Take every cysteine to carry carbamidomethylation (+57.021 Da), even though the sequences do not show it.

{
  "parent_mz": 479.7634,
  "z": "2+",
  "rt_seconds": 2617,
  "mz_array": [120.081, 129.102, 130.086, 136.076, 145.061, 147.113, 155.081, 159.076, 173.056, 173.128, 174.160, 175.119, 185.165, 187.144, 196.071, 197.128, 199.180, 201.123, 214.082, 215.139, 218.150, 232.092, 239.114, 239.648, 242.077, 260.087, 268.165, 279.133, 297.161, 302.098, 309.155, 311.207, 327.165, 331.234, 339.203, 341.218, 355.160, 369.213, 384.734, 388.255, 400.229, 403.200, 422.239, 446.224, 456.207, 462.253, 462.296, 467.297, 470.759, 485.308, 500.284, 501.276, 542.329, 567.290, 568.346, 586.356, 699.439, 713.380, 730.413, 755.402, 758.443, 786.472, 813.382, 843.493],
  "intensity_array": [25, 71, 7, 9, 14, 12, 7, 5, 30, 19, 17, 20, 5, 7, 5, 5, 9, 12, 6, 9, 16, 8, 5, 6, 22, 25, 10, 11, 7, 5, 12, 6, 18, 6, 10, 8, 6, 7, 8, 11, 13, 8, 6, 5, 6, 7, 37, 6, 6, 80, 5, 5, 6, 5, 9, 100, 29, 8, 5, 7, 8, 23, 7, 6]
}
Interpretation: N[Deamidated]GSITPGLAK
Est. probability: 99%
PTMs: deamidation on N1
Chemical formula: C41H71N11O15
Monoisotopic mass: 957.5131 Da
Precursor mass error: -0.9 ppm
Matched intensity: 63%
Cleavages seen: 9 of 9
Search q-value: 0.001
Fragment assignments: 129.102 y1-H2O, 130.086 y1-NH3, 145.061 a2, 147.113 y1, 155.081 int PG, 173.056 b2, 187.144 int IT-CO, 197.128 int IT-H2O, 201.123 y2-NH3, 215.139 int IT, 218.150 y2, 232.092 a3, 242.077 b3-H2O, 260.087 b3, 268.165 int PGL, 331.234 y3, 339.203 int PGLA, 341.218 y7-H2O²⁺, 355.160 b4-H2O, 369.213 int ITPG, 384.734 y8-H2O²⁺, 388.255 y4, 456.207 b5-H2O, 470.759 precursor-H2O²⁺, 485.308 y5, 568.346 y6-H2O, 586.356 y6, 699.439 y7, 786.472 y8, 843.493 y9

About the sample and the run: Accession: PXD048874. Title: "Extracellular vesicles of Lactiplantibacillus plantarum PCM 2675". Sample details: organism: Lactiplantibacillus plantarum; strain: PCM 2675; material: extracellular vesicles; medium: MRS agar. The protease here was trypsin. Instrument for these spectra: Q Exactive HF.